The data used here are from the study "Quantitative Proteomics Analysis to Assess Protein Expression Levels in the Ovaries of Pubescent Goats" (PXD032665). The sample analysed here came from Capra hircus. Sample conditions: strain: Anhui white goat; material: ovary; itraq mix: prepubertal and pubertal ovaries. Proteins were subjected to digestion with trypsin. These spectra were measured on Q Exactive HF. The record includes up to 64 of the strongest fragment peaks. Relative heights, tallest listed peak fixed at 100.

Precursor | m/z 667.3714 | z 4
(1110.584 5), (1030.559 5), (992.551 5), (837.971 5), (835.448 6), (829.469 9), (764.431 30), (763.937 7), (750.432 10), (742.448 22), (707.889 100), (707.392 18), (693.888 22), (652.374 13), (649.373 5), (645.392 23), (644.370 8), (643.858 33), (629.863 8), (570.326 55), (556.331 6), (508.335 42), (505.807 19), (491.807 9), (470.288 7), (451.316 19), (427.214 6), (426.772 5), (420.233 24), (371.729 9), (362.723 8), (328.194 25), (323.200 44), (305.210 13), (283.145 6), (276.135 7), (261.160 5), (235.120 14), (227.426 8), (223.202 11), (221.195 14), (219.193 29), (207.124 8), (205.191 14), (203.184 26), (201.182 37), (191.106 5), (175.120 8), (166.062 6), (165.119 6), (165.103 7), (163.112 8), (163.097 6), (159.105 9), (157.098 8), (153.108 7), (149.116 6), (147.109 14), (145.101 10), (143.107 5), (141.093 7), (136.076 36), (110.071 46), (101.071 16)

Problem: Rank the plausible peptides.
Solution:
1. (+304.21)-DK(+304.21)SAEFQLFYSPHGK(+304.21): 99%

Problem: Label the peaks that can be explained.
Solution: {"451.316": "y1", "508.335": "y2", "645.392": "y3", "323.200": "y3²⁺", "742.448": "y4", "371.729": "y4²⁺", "829.469": "y5", "992.551": "y6", "420.233": "b1", "426.772": "b2²⁺", "470.288": "b3²⁺", "505.807": "b4²⁺", "570.326": "b5²⁺", "643.858": "b6²⁺", "707.889": "b7²⁺", "764.431": "b8²⁺", "837.971": "b9²⁺", "207.124": "int PH-CO", "235.120": "int PH", "261.160": "int LF", "276.135": "int FQ", "101.071": "Imm-Q", "110.071": "Imm-H", "136.076": "Imm-Y", "305.210": "whole tag"}

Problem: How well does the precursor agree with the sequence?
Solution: Since the calculated m/z is 667.3731, the error works out to -2.5 ppm.